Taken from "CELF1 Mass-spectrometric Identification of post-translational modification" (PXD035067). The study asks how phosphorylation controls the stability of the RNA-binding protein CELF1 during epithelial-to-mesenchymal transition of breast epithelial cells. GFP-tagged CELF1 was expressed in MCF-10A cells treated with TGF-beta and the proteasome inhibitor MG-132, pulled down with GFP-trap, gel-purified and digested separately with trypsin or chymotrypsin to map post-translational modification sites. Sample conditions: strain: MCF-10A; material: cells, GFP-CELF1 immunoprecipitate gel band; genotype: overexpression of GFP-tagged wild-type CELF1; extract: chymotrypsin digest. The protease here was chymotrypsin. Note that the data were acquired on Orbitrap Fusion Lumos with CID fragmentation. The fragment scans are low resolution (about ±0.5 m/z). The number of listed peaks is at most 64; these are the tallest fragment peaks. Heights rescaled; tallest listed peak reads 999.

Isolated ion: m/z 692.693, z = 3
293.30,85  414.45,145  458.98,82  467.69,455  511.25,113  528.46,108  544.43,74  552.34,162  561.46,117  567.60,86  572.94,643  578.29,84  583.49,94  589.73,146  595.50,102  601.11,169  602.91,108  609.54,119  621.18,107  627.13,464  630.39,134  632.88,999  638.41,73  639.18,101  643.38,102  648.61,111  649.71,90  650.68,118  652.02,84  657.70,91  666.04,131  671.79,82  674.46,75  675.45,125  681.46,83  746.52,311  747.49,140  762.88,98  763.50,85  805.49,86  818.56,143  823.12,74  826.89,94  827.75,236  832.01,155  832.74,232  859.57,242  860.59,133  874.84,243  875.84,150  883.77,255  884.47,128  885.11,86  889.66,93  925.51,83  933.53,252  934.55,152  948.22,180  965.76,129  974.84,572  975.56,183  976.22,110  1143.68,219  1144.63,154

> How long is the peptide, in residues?
A total of 18 residues.

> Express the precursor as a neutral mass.
2075.057 Da; that is (m/z − 1.00728) times 3.

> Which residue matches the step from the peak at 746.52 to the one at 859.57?
Observed 113.05, residue mass 113.08, matched to leucine or isoleucine (L/I).

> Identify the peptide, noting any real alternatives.
KGIDFKEDGNILGHKLEY
Confidence: 99%

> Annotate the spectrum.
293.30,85 [?]  414.45,145 [?]  458.98,82 [?]  467.69,455 [b8^2]  511.25,113 [?]  528.46,108 [?]  544.43,74 [?]  552.34,162 [y4]  561.46,117 [b5]  567.60,86 [?]  572.94,643 [?]  578.29,84 [?]  583.49,94 [?]  589.73,146 [?]  595.50,102 [?]  601.11,169 [?]  602.91,108 [?]  609.54,119 [b11^2]  621.18,107 [?]  627.13,464 [?]  630.39,134 [?]  632.88,999 [?]  638.41,73 [?]  639.18,101 [?]  643.38,102 [?]  648.61,111 [?]  649.71,90 [?]  650.68,118 [?]  652.02,84 [?]  657.70,91 [?]  666.04,131 [b12^2]  671.79,82 [?]  674.46,75 [?]  675.45,125 [?]  681.46,83 [?]  746.52,311 [y6]  747.49,140 [y6 M+1]  762.88,98 [?]  763.50,85 [?]  805.49,86 [?]  818.56,143 [b7]  823.12,74 [y14-H2O^2]  826.89,94 [?]  827.75,236 [?]  832.01,155 [y14^2]  832.74,232 [?]  859.57,242 [y7]  860.59,133 [y7 M+1]  874.84,243 [?]  875.84,150 [?]  883.77,255 [b16^2]  884.47,128 [?]  885.11,86 [?]  889.66,93 [y15^2]  925.51,83 [?]  933.53,252 [b8]  934.55,152 [b8 M+1]  948.22,180 [b17^2]  965.76,129 [?]  974.84,572 [y17^2]  975.56,183 [?]  976.22,110 [?]  1143.68,219 [y10]  1144.63,154 [y10 M+1]